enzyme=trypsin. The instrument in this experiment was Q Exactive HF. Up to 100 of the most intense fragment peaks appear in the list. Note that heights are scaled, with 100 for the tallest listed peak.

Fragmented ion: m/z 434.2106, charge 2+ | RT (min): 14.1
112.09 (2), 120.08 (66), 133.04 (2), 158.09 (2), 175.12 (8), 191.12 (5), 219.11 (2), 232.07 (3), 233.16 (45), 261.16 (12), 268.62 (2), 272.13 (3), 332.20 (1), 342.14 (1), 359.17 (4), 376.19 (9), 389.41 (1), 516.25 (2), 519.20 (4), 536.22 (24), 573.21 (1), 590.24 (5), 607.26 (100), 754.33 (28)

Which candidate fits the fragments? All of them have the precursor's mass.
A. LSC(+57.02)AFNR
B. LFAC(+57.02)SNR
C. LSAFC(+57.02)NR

LFAC(+57.02)SNR, candidate B. Looking at matched b and y ions, we get 2 for A, 8 for B and 2 for C.

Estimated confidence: 99%
Peak identities: immonium R-NH3 112.09; immonium F 120.08; immonium C(cam) 133.04; y1-NH3 158.09; y1 175.12; internal FA-CO 191.12; internal FA 219.11; internal AC(+57.02) 232.07; a2 233.16; b2 261.16; y4 2+ 268.62; y2-NH3 272.13; b3 332.20; y3-NH3 359.17; y3 376.19; y4-NH3 519.20; y4 536.22; y5-NH3 590.24; y5 607.26; y6 754.33